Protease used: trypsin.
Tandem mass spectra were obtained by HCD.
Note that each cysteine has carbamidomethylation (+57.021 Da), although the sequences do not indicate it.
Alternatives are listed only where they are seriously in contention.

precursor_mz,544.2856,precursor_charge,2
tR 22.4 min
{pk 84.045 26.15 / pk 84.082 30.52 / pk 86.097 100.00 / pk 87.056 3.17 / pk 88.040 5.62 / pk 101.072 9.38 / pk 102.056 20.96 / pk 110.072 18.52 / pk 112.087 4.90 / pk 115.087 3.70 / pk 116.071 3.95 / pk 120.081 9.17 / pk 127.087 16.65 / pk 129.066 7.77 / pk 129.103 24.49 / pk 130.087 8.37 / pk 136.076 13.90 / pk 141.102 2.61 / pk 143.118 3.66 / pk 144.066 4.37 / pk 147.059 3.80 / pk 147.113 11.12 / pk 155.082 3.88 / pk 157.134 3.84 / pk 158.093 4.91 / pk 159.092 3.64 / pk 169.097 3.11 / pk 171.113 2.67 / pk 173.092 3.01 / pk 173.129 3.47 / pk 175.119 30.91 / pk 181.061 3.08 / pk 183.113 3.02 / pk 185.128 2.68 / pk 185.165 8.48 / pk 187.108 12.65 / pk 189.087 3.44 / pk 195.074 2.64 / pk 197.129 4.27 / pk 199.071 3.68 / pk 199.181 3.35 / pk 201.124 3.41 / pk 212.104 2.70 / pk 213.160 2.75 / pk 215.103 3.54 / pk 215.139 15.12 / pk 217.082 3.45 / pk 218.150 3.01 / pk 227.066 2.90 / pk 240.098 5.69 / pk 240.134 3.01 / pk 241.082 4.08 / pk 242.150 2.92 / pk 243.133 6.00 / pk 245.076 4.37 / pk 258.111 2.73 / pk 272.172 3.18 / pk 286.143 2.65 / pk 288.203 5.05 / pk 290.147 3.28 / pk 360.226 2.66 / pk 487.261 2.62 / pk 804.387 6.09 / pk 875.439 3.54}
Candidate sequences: {"EDVDVAVAAAK": "90%"}
PTMs: none | Calculated mass: 1086.5557 Da | Backbone bonds with an ion: 4 of 10 | Observed mass: 1086.557 Da
Explained peaks:
imm(E-H2O) 84.045
imm(K-NH3) 84.082
imm(D) 88.040
a1+ 102.056
y1-H2O+ 129.103
y1-NH3+ 130.087
y1+ 147.113
y2-NH3+ 201.124
a2+ 217.082
y2+ 218.150
b2-H2O+ 227.066
b2+ 245.076
y4+ 360.226